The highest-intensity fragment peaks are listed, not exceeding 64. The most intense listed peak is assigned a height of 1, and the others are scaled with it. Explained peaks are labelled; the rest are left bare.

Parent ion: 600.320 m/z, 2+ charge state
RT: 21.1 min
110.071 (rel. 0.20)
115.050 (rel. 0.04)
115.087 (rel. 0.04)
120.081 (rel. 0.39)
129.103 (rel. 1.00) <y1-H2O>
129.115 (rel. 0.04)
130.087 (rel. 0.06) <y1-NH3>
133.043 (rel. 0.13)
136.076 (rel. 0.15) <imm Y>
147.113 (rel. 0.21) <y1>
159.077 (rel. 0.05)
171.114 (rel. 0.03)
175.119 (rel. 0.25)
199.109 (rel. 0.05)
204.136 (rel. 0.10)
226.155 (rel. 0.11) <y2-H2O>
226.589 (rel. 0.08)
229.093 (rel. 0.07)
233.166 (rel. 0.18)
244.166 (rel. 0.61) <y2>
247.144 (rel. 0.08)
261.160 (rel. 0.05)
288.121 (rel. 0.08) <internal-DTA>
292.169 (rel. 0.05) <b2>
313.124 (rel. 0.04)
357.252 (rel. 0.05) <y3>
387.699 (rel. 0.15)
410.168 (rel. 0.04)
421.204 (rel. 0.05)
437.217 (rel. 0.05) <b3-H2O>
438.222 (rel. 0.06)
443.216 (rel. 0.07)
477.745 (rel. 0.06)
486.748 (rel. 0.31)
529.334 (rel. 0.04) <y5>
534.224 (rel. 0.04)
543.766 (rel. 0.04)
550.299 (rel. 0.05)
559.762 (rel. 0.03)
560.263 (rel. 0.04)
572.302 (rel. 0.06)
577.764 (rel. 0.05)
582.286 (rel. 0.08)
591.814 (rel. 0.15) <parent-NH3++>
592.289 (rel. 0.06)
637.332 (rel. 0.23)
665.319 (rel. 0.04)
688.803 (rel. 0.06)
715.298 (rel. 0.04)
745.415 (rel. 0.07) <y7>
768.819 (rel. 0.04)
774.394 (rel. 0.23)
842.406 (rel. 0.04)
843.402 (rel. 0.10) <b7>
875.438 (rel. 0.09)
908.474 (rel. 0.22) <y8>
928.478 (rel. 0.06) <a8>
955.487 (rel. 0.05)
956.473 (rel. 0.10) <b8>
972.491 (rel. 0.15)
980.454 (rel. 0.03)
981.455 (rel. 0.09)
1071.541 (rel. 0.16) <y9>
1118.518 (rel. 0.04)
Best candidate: KYYTDTALPK
ID confidence: secure, 99%
Other possibilities: nothing close
Modified residues: none
Formula: C56H86N12O17
Monoisotopic mass: 1198.6234 Da
Explained intensity: 44%
Bonds covered: 7 of 9
Observed mass: 1198.625 Da
Order taken from the database: T4-D5, T6-A7
Looks chimeric with: GGNPTHSIFDR (2+, m/z 600.79): 115.050 is b2; 175.119 is y1; 229.093 is b3; 550.299 is y4; 637.332 is y5; 774.394 is y6; 875.438 is y7; 972.491 is y8

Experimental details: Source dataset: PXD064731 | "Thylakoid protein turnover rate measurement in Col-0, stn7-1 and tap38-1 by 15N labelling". The analysed material came from Arabidopsis thaliana. The sample: strain: Col-0; genotype: wild type; treatment: 15N metabolic labelling. Digestion of the proteins employed trypsin. These are HCD spectra acquired on Orbitrap Exploris 240.